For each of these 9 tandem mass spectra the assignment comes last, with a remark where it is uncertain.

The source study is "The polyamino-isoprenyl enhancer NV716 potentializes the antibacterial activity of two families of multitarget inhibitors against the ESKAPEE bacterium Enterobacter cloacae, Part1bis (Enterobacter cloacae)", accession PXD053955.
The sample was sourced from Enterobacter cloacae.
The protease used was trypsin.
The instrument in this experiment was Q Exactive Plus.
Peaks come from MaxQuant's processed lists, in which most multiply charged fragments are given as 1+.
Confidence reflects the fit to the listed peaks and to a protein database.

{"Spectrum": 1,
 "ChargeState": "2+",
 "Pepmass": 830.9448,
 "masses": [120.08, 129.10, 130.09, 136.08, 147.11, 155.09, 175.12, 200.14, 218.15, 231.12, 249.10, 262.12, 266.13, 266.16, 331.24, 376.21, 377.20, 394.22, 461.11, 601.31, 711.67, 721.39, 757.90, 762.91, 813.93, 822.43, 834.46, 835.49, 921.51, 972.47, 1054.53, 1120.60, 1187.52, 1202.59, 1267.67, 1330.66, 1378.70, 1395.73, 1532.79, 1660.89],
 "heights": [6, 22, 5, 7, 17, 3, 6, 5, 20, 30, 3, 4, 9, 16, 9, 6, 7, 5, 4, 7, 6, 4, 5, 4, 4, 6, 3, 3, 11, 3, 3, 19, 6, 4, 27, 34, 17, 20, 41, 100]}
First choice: KHQFAQSLNFEIAK
Confidence: very high, 99%
Mass error: +1.1 ppm | Observed mass: 1659.875 Da
Annotation: 120.08 [imm F], 129.10 [y1-18], 130.09 [y1-17], 147.11 [y1], 200.14 [y2-18], 218.15 [y2], 262.12 [NF internal], 266.13 [HQ internal], 266.16 [b2], 331.24 [y3], 376.21 [b3-18], 377.20 [b3-17], 394.22 [b3], 601.31 [b10^2+], 721.39 [y6], 757.90 [b13^2+], 822.43 [parent-17^2+], 834.46 [y7], 921.51 [y8], 1054.53 [b9], 1120.60 [y10], 1267.67 [y11], 1330.66 [b11], 1378.70 [y12-17], 1395.73 [y12], 1532.79 [y13], 1660.89 [parent]

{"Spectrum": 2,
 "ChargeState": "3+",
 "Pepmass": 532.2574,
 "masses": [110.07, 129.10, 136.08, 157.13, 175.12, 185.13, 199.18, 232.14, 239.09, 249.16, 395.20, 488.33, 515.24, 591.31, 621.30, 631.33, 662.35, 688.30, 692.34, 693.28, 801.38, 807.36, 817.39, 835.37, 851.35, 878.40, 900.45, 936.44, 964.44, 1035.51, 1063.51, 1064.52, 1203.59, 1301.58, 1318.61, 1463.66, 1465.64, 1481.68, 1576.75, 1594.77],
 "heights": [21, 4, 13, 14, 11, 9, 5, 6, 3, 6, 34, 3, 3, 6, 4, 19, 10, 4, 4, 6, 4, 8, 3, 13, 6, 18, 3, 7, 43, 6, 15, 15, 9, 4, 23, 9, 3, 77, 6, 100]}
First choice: IYDRETGEVHYGR
Confidence: very high, 99%
Mass error: -2.0 ppm | Species: Enterobacter cloacae | Observed mass: 1593.750 Da
Annotation: 110.07 [imm H], 136.08 [imm Y], 175.12 [y1], 232.14 [y2], 249.16 [a2], 395.20 [y3], 515.24 [y4-17], 631.33 [y5], 817.39 [y7], 936.44 [a8], 964.44 [b8], 1035.51 [a9], 1063.51 [b9], 1203.59 [y10], 1301.58 [y11-17], 1318.61 [y11], 1463.66 [y12-18], 1481.68 [y12], 1594.77 [parent]

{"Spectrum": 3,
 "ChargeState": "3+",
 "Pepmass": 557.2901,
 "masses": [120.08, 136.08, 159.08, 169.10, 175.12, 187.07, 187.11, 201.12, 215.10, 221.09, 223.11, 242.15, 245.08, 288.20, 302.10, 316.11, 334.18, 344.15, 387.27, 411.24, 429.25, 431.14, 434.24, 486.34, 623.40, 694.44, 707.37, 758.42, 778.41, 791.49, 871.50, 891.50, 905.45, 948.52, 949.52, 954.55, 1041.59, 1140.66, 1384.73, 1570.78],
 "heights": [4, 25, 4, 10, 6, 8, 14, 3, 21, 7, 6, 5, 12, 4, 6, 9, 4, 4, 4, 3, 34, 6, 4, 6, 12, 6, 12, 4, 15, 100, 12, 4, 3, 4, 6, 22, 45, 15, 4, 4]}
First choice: VDADEVSYPAHVVLR
Confidence: very high, 99%
Mass error: +0.8 ppm | Observed mass: 1668.848 Da
Annotation: 136.08 [imm Y], 159.08 [DA-28 internal], 169.10 [PA internal], 175.12 [y1], 187.07 [DA internal], 187.11 [a2], 215.10 [b2], 245.08 [DE internal], 288.20 [y2], 302.10 [DAD internal], 316.11 [ADE internal], 344.15 [DEV internal], 387.27 [y3], 431.14 [DADE internal], 486.34 [y4], 623.40 [y5], 694.44 [y6], 791.49 [y7], 954.55 [y8], 1041.59 [y9], 1140.66 [y10], 1384.73 [y12], 1570.78 [y14]

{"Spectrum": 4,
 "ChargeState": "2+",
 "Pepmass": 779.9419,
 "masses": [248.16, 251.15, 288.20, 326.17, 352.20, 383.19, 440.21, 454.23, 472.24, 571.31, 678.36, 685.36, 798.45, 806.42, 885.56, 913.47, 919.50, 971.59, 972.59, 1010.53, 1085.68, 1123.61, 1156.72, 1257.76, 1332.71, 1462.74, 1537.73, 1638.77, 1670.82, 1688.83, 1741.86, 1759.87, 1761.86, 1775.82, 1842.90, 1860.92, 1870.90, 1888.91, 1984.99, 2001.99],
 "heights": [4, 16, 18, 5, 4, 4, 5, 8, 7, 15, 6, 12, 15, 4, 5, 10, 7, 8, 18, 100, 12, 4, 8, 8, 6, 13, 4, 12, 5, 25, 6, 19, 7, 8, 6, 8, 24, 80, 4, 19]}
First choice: ILNWLLQPYDKR
Confidence: high, 90%
Mass error: +1.6 ppm | Species: Enterobacter cloacae | Observed mass: 1557.869 Da
Annotation: 678.36 [y5], 806.42 [y6], 919.50 [y7], 1123.61 [b9-18], 1332.71 [y10]

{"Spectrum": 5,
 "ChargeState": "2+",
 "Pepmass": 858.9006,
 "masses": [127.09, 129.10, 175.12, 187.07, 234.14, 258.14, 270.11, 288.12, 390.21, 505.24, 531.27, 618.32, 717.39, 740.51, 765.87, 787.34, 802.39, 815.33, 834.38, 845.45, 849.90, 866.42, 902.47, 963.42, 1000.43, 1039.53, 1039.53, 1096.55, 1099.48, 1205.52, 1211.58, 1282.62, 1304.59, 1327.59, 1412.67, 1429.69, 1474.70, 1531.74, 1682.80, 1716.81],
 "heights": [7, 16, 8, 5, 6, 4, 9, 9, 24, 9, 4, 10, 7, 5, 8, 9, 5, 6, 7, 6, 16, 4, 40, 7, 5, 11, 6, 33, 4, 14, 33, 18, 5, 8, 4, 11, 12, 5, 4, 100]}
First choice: GETFADGHGQVLDTNR
Confidence: very high, 99%
Mass error: +0.2 ppm | Observed mass: 1715.787 Da
Annotation: 175.12 [y1], 187.07 [b2], 270.11 [b3-18], 288.12 [b3], 390.21 [y3], 505.24 [y4], 618.32 [y5], 717.39 [y6], 765.87 [y14^2+], 787.34 [a8], 815.33 [b8], 845.45 [y7], 849.90 [parent-18^2+], 902.47 [y8], 1000.43 [b10], 1039.53 [y9], 1096.55 [y10], 1099.48 [b11], 1211.58 [y11], 1282.62 [y12], 1327.59 [b13], 1412.67 [y13-17], 1429.69 [y13], 1716.81 [parent]

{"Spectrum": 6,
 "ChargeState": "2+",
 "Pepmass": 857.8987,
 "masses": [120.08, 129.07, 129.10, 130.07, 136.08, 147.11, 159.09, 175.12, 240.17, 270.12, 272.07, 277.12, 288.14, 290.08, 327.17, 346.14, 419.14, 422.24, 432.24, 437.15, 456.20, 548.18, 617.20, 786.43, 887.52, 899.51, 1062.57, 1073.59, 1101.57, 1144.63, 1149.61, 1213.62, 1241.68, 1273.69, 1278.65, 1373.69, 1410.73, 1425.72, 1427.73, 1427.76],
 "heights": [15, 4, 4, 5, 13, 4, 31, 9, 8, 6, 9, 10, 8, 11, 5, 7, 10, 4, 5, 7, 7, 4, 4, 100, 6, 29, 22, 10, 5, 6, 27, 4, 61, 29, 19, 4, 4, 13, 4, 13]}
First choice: EC[Carbamidomethyl]FESYLPASVAWR
Confidence: very high, 99%
Mass error: +0.4 ppm | Observed mass: 1713.783 Da
Annotation: 120.08 [imm F], 136.08 [imm Y], 159.09 [imm W], 175.12 [y1], 272.07 [b2-18], 277.12 [FE internal], 290.08 [b2], 419.14 [b3-18], 432.24 [y3], 437.15 [b3], 548.18 [b4-18], 786.43 [y7], 899.51 [y8], 1062.57 [y9], 1149.61 [y10], 1278.65 [y11], 1425.72 [y12]

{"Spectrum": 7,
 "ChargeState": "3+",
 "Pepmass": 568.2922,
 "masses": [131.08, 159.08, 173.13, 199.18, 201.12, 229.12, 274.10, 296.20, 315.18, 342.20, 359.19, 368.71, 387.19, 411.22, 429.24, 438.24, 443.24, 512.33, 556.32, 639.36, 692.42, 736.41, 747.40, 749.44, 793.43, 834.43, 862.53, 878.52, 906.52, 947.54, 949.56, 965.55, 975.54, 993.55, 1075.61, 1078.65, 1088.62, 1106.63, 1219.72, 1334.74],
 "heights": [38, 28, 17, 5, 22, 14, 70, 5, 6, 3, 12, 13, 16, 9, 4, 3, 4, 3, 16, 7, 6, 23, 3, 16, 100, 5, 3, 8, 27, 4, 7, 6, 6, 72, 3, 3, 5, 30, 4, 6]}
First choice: LSASIGFM[Oxidation]SKM[Oxidation]TNKR
Confidence: low, 60%
Next best: none of these - low, 40%
Observed mass: 1701.855 Da
Annotation: 173.13 [a2], 201.12 [b2], 359.19 [b4], 793.43 [y6]

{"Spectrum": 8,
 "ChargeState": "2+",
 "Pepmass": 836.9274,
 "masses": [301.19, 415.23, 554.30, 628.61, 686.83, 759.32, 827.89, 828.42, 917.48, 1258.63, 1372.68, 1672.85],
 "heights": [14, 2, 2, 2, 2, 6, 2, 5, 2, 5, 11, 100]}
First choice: SRDKTEEVIAENPGK
Confidence: low, 60%
Next best: none of these - low, 40%
Observed mass: 1671.840 Da
Annotation: 301.19 [y3], 415.23 [y4], 686.83 [b12^2+], 828.42 [parent-17^2+], 1258.63 [b11], 1372.68 [b12], 1672.85 [parent]

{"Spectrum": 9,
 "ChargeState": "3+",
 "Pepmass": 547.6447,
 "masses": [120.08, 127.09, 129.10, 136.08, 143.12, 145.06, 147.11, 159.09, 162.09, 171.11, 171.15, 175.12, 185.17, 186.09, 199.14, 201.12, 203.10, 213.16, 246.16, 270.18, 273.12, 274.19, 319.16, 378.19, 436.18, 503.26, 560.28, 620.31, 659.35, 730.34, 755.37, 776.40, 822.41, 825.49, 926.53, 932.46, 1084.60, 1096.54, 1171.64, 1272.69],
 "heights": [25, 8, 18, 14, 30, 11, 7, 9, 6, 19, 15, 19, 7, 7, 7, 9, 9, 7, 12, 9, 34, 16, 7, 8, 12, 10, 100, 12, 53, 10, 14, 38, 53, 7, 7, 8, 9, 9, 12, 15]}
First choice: AVVVTSGTTSEVLLHK
Confidence: very high, 99%
Mass error: -1.3 ppm | Observed mass: 1639.912 Da
Annotation: 129.10 [y1-18], 143.12 [a2], 147.11 [y1], 171.11 [b2], 270.18 [b3], 825.49 [y7], 926.53 [y8], 1084.60 [y10], 1171.64 [y11], 1272.69 [y12]